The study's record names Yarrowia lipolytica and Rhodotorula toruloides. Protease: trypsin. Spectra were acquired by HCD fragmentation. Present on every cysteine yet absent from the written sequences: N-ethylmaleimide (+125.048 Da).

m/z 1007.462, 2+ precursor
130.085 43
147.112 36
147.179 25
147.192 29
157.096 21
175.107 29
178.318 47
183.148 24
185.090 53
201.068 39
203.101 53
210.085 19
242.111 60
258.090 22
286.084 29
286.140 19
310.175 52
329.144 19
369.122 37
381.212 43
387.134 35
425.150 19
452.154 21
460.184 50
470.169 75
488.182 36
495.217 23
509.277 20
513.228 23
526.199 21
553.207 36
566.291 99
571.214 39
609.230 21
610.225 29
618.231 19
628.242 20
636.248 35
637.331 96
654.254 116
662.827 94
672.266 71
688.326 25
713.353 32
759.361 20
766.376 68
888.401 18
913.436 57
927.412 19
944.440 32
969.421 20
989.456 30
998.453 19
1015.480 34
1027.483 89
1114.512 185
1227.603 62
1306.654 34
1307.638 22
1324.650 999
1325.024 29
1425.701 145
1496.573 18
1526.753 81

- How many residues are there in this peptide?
  18 residues.

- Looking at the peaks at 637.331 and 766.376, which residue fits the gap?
  The difference is 129.045, which corresponds to glutamate (E), residue mass 129.043.

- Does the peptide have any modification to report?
  Modifications to report: none.

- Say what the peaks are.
  1324.65 y12
1114.51 y10
1425.70 y13
566.29 y5
637.33 y6
662.83 y12 2+
1027.48 y9
1526.75 y14
470.17 b4-H2O
672.27 b6-H2O
766.38 y7
1227.60 y11
242.11 b3-H2O
913.44 y8
185.09 b2-H2O
203.10 b2
310.18 y2
460.18 a4
381.21 y3
130.09 y1-NH3
571.21 b5-H2O
369.12 internal TGC-H2O
488.18 b4
147.11 y1
387.13 internal TGC
1306.65 y12-H2O
713.35 y13 2+
175.11 a2
286.08 internal GC
688.33 internal PLSNFE
258.09 internal GC-CO
1307.64 y12-NH3
509.28 y4
969.42 b9-H2O
998.45 p-H2O 2+

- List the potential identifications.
  #1 TTGCTTPLSNFEAGQAYK, very strong

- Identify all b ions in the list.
  b2 and b4.

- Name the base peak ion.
  m/z 1324.650 is due to y12, that is, the last 12 residues (PLSNFEAGQAYK), charge 1+.

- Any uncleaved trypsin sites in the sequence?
  None.